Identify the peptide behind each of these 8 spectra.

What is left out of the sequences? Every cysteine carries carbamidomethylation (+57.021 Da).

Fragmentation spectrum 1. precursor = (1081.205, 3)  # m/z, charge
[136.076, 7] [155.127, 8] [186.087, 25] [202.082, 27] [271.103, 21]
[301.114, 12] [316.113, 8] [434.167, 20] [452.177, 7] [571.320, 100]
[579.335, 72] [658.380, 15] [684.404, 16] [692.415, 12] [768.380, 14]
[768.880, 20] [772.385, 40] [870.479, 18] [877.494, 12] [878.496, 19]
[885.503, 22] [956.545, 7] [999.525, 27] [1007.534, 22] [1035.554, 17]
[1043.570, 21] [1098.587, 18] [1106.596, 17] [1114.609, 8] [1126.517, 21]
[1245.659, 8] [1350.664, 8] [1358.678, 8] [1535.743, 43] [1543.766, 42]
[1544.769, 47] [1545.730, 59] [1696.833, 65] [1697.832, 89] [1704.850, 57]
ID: [Carbamyl]-KEVDEQMLSVQSKNSSYFVEWIPNNVK
Chance of being right: 0.90
Modified residues: carbamylation on the N-terminus | Elemental formula: C143H221N37O47S | Share of listed intensity explained: 37% | Taxon: Homo sapiens
Peaks accounted for: 136.076 = imm Y, 452.177 = NSSY internal, 571.320 = y5, 684.404 = y6, 870.479 = y7, 999.525 = y8, 1098.587 = y9, 1245.659 = y10, 1535.743 = y26(2+), 1696.833 = y14, 1697.832 = y14 iso1

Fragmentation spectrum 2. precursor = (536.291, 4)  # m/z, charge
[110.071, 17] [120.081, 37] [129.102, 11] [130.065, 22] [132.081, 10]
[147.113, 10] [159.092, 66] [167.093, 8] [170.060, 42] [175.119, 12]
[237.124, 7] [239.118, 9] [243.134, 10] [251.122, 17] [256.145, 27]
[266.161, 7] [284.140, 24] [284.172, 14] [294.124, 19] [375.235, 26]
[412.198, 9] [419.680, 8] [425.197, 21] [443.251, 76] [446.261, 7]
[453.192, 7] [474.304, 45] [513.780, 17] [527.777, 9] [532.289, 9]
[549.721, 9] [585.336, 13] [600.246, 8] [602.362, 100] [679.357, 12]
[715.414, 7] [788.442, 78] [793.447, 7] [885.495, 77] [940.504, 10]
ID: [Carbamyl]-IVGGHNAPPGKWPWQVSLR
Chance of being right: 0.90
Modified residues: carbamylation on the N-terminus | Elemental formula: C99H148N30O24 | Share of listed intensity explained: 64% | Taxon: Homo sapiens
Peaks accounted for: 110.071 = imm H, 129.102 = a1, 159.092 = imm W, 175.119 = y1, 256.145 = WP-28 internal, 284.140 = WP internal, 375.235 = y3, 412.198 = PWQ internal, 443.251 = y7(2+), 474.304 = y4, 527.777 = b11-17(2+), 585.336 = y5-17, 602.362 = y5, 788.442 = y6, 885.495 = y7

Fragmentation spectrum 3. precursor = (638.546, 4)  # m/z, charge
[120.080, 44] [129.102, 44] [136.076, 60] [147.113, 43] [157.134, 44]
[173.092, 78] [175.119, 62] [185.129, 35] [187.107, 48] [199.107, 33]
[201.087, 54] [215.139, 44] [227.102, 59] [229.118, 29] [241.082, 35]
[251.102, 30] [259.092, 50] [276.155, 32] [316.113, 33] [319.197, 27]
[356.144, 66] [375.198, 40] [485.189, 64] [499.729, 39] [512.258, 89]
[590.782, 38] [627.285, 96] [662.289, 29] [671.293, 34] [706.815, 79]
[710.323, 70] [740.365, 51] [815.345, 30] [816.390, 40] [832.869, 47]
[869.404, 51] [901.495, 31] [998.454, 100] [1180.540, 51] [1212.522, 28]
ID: [Acetyl]-KEEIPEEELAEDVEEIDHAER
Chance of being right: 0.90
Modified residues: acetylation on the N-terminus | Elemental formula: C107H167N27O45 | Share of listed intensity explained: 45% | Taxon: Homo sapiens
Peaks accounted for: 175.119 = y1, 316.113 = AED internal, 356.144 = PEE internal, 375.198 = y3, 485.189 = PEEE internal, 499.729 = y8(2+), 512.258 = y4, 627.285 = y5, 662.289 = y11-18(2+), 671.293 = y11(2+), 706.815 = y12(2+), 740.365 = y6, 832.869 = b14-18(2+), 869.404 = y7, 998.454 = y8

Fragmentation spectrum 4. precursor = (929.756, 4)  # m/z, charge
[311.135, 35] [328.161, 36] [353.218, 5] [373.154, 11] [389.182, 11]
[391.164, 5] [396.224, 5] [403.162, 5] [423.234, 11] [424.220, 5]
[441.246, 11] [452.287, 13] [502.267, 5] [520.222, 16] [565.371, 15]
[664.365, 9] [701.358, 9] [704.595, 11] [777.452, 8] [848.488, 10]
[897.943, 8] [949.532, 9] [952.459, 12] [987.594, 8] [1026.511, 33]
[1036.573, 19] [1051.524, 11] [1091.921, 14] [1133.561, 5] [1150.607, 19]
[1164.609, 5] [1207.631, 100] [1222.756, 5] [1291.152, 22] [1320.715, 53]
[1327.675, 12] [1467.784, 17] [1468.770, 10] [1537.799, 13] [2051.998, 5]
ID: PNNVKVAVCDIPPRGLKMASTFIGNSTAIQELFK
Chance of being right: 0.90
Modified residues: only the fixed ones | Elemental formula: C165H271N45O48S2 | Share of listed intensity explained: 46% | Taxon: Homo sapiens
Peaks accounted for: 328.161 = NNV internal, 391.164 = MAST internal, 664.365 = y5, 777.452 = y6, 848.488 = y7, 949.532 = y8, 1036.573 = y9, 1150.607 = y10, 1207.631 = y11, 1320.715 = y12, 1467.784 = y13

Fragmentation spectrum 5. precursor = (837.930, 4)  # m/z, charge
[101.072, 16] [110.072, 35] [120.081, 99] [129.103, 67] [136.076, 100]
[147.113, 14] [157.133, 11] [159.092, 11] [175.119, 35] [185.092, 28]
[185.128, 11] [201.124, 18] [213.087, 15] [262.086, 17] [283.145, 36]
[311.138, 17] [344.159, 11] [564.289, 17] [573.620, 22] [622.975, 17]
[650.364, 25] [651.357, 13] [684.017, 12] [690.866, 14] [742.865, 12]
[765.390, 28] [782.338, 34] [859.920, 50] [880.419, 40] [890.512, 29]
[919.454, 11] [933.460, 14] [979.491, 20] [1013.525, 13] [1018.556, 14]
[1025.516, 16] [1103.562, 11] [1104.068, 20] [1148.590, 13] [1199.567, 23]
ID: [Acetyl]-YFSTSVSRPGRGEPRFIAVGYVDDTQFVR
Chance of being right: 0.90
Modified residues: acetylation on the N-terminus | Elemental formula: C151H226N42O45 | Share of listed intensity explained: 44%
Peaks accounted for: 101.072 = imm Q, 120.081 = imm F, 136.076 = imm Y, 157.133 = IA-28 internal, 175.119 = y1, 185.128 = IA internal, 622.975 = b16(3+), 650.364 = y5, 765.390 = y6, 880.419 = y7, 979.491 = y8, 1104.068 = b20(2+), 1199.567 = y10

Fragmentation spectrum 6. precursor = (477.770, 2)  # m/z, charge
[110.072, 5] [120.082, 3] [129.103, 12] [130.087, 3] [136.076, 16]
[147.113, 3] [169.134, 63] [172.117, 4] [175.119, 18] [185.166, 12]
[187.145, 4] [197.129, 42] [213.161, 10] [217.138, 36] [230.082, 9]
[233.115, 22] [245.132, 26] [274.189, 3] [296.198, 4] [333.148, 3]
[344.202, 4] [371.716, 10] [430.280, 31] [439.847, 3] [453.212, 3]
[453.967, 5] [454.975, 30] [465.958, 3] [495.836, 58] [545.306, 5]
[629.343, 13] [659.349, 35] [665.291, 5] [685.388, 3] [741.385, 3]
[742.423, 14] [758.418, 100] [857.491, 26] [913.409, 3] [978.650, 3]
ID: PVVNDGVVR
Chance of being right: 0.90
Modified residues: none | Elemental formula: C41H71N13O13 | Share of listed intensity explained: 50% | Taxon: Homo sapiens
Peaks accounted for: 169.134 = a2, 175.119 = y1, 197.129 = b2, 274.189 = y2, 296.198 = b3, 430.280 = y4, 545.306 = y5, 659.349 = y6, 741.385 = y7-17, 758.418 = y7, 857.491 = y8

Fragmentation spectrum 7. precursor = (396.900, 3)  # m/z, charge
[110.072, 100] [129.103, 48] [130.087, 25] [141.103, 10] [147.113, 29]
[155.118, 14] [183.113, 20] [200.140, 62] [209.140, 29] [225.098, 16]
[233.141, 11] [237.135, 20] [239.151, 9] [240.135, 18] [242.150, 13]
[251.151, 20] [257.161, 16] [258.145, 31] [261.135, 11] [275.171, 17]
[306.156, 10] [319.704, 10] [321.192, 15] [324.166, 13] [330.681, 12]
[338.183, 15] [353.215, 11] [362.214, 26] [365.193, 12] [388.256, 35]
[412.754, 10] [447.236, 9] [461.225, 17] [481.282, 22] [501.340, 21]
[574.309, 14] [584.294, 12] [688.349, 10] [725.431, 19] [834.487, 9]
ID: NLHVSHILQK
Chance of being right: 0.99
Modified residues: none | Elemental formula: C53H89N17O14 | Share of listed intensity explained: 78% | Taxon: Homo sapiens
Peaks accounted for: 110.072 = imm H, 129.103 = y1-18, 130.087 = y1-17, 147.113 = y1, 200.140 = a2, 209.140 = HV-28 internal, 225.098 = SH internal, 237.135 = HV internal, 242.150 = LQ internal, 251.151 = LH internal, 257.161 = y2-18, 258.145 = y2-17, 275.171 = y2, 306.156 = HVS-18 internal, 319.704 = y5(2+), 321.192 = y8(3+), 324.166 = HVS internal, 338.183 = SHI internal, 365.193 = b3, 388.256 = y3, 412.754 = y7(2+), 447.236 = b4-17, 461.225 = HVSH internal, 481.282 = y8(2+), 501.340 = y4, 688.349 = b6, 725.431 = y6

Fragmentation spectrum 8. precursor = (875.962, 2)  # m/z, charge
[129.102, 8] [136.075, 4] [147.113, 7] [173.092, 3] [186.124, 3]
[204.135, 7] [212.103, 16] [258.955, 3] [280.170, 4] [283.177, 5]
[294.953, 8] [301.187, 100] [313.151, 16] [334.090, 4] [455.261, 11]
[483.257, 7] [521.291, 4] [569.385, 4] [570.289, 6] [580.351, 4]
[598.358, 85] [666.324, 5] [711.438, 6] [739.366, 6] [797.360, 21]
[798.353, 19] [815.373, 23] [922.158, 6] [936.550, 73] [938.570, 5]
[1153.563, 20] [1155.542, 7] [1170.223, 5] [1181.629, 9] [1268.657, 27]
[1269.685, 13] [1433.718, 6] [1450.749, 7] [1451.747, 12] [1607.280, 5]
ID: PNTGLSGGMPGALPSLPGK
Chance of being right: 0.99
Modified residues: none | Elemental formula: C76H127N21O24S | Share of listed intensity explained: 86% | Taxon: Homo sapiens
Peaks accounted for: 129.102 = y1-18, 147.113 = y1, 186.124 = y2-18, 204.135 = y2, 212.103 = b2, 283.177 = y3-18, 301.187 = y3, 313.151 = b3, 455.261 = a5, 483.257 = b5, 570.289 = b6, 580.351 = y6-18, 598.358 = y6, 666.324 = b8-18, 711.438 = y7, 797.360 = b9-18, 798.353 = b9-17, 815.373 = b9, 936.550 = y10, 1153.563 = b13, 1181.629 = y13, 1268.657 = y14, 1433.718 = b16-17, 1450.749 = b16, 1451.747 = b16 iso1

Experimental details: The material is from Homo sapiens. These are HCD spectra.